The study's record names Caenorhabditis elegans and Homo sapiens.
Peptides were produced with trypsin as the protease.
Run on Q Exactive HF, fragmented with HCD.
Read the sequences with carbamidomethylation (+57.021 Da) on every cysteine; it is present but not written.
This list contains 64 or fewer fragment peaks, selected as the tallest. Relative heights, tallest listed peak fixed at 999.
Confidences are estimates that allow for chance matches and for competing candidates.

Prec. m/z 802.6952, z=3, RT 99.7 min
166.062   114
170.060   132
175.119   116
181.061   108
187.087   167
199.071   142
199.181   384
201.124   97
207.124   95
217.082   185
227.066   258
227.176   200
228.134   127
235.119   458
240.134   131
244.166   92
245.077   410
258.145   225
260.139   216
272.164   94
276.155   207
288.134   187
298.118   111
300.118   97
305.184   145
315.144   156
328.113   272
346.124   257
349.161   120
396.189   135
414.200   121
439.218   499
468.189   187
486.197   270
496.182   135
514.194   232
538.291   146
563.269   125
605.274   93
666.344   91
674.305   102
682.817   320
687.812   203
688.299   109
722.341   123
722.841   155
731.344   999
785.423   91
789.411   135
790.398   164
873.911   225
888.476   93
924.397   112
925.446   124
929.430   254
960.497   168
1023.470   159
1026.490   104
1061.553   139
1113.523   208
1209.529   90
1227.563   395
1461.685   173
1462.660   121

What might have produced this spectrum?
EDTWQGLDPHNSTMQQVYEK
Confidence in the match: 99%

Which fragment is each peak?
276.155 (y2 +EK) | 439.218 (y3 +Y) | 538.291 (y4 +V) | 666.344 (y5 +Q) | 925.446 (y7 +MQ) | 1026.490 (y8 +T) | 1113.523 (y9 +S) | 1227.563 (y10 +N) | 682.817 (y11^2 +H) | 1461.685 (y12 +P) | 731.344 (y12^2) | 873.911 (y15^2 +GLD) | 245.077 (b2 +ED) | 346.124 (b3 +T) | 258.145 (y2-18) | 674.305 (y11-17^2) | 722.341 (y12-18^2) | 929.430 (y16-17^2) | 227.066 (b2-18) | 328.113 (b3-18) | 514.194 (b4-18) | 217.082 (a2) | 207.124 (int PH-28) | 228.134 (int QV) | 235.119 (int PH) | 260.139 (int TW-28) | 288.134 (int TW) | 315.144 (int WQ) | 349.161 (int PHN) | 414.200 (int QGLD) | 722.841 (y12-18^2 M+1)